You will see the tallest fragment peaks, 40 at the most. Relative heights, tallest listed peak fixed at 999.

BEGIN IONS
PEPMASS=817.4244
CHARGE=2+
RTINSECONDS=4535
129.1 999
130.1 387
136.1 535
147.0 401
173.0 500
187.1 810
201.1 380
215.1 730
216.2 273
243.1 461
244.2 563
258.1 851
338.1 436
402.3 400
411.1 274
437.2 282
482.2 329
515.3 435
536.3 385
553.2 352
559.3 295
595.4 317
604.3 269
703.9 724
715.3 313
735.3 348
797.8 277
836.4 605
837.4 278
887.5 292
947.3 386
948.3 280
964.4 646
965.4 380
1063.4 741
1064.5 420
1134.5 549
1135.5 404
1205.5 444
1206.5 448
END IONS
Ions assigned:
- 147.0: y1 +K
- 536.3: y4 +FLE
- 735.3: y6 +AQ
- 836.4: y7 +T
- 964.4: y8 +Q
- 1063.4: y9 +V
- 1134.5: y10 +A
- 1205.5: y11 +A
- 243.1: b2 +EL
- 129.1: y1-H2O
- 411.1: b4-H2O
- 482.2: b5-H2O
- 553.2: b6-H2O
- 215.1: a2
- 559.3: y10-H2O++ or y10-NH3++
- 837.4: y7 M+1
- 965.4: y8 M+1
- 1064.5: y9 M+1
- 1135.5: y10 M+1
First choice: ELGEAAVQTAQFLEK (0.99)
Modifications: none
Molecular formula: C72H116N18O25
Calculated mass: 1632.8359 Da
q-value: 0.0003
Observed mass: 1632.834 Da
Order not fixed by the main ion series: E1-L2, G3-E4, A10-Q11, F12-E14

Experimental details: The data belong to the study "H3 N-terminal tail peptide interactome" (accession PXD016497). The material is from Xenopus laevis. Sample conditions: material: egg extract; extract: biotinylated H3.3 N-terminal tail peptide pull-down, streptavidin beads. Enzyme: trypsin. Fragmentation: HCD; instrument: Orbitrap Fusion. Expect fragment mass errors of up to 0.5 m/z.